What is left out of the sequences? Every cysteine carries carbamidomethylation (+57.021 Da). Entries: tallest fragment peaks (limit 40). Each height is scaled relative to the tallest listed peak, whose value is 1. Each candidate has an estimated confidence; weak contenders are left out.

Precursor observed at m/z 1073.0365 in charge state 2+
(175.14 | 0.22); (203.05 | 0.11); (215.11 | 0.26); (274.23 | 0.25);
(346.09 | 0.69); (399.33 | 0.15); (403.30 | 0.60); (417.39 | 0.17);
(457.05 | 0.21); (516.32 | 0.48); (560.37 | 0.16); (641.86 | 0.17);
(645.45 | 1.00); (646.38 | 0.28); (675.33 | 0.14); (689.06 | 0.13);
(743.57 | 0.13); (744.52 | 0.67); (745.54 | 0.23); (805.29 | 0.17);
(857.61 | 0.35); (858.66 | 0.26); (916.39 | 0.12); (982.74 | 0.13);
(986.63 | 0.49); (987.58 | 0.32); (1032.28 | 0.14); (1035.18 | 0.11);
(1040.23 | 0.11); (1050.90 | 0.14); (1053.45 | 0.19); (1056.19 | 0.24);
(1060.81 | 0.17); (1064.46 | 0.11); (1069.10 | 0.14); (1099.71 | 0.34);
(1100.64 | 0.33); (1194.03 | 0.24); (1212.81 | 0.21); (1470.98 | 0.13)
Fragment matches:
175.14,y1
215.11,b2
274.23,y2
346.09,b3
403.30,y3
417.39,a4
516.32,y4
560.37,b5
645.45,y5
646.38,y5 13C
675.33,b6
744.52,y6
745.54,y6 13C
857.61,y7
916.39,b8-17
986.63,y8
987.58,y8 13C
1099.71,y9
1212.81,y10
1470.98,y12
Match: VDMVDDEELLELVELEVR
Confidence: secure, 99%
Chemical formula: C92H153N21O35S | Cleavages seen: 14 of 17 | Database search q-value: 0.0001 | Measured neutral mass: 2144.058 Da | Order not fixed by the main ion series: V1-D2, V4-D5

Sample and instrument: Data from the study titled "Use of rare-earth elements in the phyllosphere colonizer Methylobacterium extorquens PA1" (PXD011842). Biological source: Methylorubrum extorquens PA1. Recorded for this sample: strain: PA1; material: bacterial cells. The proteins had been digested by trypsin. The peptide ions were fragmented by HCD; the mass spectrometer was Orbitrap Fusion. Fragment masses are of low resolution, good to about 0.5 m/z.